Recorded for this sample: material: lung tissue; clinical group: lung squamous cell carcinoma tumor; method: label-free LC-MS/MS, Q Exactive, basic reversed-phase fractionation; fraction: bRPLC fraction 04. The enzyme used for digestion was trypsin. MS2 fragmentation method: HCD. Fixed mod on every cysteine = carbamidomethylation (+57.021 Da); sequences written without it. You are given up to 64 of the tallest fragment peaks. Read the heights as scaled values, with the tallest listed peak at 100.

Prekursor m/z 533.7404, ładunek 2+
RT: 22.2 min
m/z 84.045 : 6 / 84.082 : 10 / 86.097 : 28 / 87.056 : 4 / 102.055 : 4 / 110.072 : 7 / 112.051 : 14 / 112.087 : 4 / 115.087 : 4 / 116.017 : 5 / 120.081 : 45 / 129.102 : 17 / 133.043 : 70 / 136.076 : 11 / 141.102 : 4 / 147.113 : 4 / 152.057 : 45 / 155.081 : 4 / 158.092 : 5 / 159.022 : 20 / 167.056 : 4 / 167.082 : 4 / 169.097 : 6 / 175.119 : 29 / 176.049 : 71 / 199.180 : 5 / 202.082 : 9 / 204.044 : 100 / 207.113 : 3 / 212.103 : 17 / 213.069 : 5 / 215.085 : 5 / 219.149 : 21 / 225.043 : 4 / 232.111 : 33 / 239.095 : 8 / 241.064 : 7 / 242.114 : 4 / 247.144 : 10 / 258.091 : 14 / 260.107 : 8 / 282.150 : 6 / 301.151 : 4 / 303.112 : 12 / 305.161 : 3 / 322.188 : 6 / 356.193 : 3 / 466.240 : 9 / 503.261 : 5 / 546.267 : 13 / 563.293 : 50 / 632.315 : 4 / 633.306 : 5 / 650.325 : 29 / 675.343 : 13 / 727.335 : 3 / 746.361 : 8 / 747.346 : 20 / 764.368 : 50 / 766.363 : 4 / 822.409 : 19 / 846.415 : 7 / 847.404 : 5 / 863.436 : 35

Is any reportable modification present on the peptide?
Yes, list carbamylation on the N-terminus.

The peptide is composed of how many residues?
Residues: 9.

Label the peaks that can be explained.
| m/z | ion |
|---|---|
| 175.119 | y1 +R |
| 322.188 | y2 +F |
| 466.240 | y4 +GS |
| 563.293 | y5 +P |
| 282.150 | y5(2+) |
| 650.325 | y6 +S |
| 764.368 | y7 +N |
| 863.436 | y8 +V |
| 204.044 | b1 +[Carbamyl]-C |
| 303.112 | b2 +V |
| 158.092 | y1-NH3 |
| 305.161 | y2-NH3 |
| 546.267 | y5-NH3 |
| 632.315 | y6-H2O |
| 746.361 | y7-H2O |
| 747.346 | y7-NH3 |
| 846.415 | y8-NH3 |
| 176.049 | a1 |
| 155.081 | internal PG |
| 202.082 | internal NS |
| 242.114 | internal SPG |
| 301.151 | internal VNS |
| 87.056 | Imm-N |
| 112.087 | Imm-R-NH3 |
| 120.081 | Imm-F |
| 133.043 | Imm-C(cam) |

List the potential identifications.
[Carbamyl]-CVNSPGSFR
Conf.: 0.99
Other possibilities: none

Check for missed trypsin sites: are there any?
It has none.